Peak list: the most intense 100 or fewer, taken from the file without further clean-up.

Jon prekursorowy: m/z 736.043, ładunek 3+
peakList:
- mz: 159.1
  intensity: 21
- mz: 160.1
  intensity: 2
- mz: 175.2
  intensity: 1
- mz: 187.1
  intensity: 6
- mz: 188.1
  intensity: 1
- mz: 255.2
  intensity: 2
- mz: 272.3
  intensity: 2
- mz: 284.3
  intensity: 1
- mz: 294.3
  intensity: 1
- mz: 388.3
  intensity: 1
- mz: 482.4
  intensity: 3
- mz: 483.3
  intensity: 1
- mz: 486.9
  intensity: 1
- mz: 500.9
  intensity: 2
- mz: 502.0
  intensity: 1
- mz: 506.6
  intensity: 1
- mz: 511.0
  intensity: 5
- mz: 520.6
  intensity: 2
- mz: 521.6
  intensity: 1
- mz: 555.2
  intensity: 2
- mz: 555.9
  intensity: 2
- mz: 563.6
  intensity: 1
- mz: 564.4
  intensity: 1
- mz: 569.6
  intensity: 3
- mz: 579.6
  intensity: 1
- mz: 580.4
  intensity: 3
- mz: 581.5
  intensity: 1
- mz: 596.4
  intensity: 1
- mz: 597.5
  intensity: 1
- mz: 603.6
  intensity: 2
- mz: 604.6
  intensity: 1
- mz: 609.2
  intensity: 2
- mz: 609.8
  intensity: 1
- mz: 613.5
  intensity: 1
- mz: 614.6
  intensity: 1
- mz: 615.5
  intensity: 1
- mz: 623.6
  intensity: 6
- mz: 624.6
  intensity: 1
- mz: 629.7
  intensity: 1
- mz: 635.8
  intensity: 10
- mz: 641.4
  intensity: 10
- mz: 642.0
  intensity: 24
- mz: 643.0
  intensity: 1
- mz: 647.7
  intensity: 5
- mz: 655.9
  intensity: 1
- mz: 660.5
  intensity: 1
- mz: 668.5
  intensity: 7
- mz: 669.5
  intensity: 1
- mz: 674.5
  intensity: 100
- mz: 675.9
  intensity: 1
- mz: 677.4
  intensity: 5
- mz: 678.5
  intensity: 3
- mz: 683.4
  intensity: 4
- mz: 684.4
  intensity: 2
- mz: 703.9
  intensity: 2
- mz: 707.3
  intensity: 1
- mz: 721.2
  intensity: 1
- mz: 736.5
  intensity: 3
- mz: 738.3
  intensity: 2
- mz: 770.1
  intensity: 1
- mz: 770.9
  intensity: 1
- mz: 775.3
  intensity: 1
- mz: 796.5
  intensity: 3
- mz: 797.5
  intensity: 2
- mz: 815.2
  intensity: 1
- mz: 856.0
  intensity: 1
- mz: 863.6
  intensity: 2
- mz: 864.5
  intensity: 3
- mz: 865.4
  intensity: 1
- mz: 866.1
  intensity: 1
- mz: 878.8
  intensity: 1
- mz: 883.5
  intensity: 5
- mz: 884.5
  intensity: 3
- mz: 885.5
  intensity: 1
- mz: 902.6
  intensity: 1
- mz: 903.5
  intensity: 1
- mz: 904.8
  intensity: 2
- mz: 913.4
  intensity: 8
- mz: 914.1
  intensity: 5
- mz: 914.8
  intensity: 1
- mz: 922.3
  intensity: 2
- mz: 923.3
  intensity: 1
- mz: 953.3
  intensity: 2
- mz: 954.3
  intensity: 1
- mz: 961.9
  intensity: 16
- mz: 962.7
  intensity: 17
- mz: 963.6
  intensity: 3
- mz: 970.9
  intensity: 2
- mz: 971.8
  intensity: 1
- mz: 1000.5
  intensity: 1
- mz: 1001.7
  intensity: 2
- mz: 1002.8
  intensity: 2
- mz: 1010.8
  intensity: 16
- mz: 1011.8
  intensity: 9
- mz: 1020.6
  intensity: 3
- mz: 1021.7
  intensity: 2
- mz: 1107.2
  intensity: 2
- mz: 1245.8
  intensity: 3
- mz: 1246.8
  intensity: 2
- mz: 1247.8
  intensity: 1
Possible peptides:
  SVPPVARSS(ph)PQHSLSNPLPR 80%
  SVPPVARS(ph)SPQHSLSNPLPR 20%
These differ only in where the modification sits.
Source protein: Serine/threonine-protein kinase tousled-like 2 (TLK2, Q86UE8)
Peak assignments for the leading candidate:
a2: 159.1
b2: 187.1
y4: 482.4
y4 13C: 483.3
y9++: 511.0
y11++: 623.6
y17-H2O+++: 635.8
y17+++: 642.0
y18+++ or y19-H3PO4+++: 674.5
y6: 683.4
y6 13C: 684.4
y7: 796.5
y7 13C: 797.5
y8: 883.5
y8 13C: 884.5
y17++ or y18-H3PO4++: 961.9
y18++: 1010.8
y9: 1020.6
y9 13C: 1021.7
y11: 1245.8
y11 13C: 1246.8

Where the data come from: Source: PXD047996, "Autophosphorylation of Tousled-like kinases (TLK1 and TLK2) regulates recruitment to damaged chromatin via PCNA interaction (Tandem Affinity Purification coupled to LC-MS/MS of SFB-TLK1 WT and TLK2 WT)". This sample is of Homo sapiens origin. Sample details: strain: HEK293T; material: cell lysate, soluble fraction; genotype: overexpression of SFB-tagged TLK2 wild type; treatment: bait SFB-TLK2; time: 24 hours after transfection; medium: DMEM with 10% fetal bovine serum; extract: tandem affinity purification (streptavidin, S-protein). Acquisition was done on Orbitrap Fusion. Fragments were measured at unit resolution, so match them within 0.5 m/z.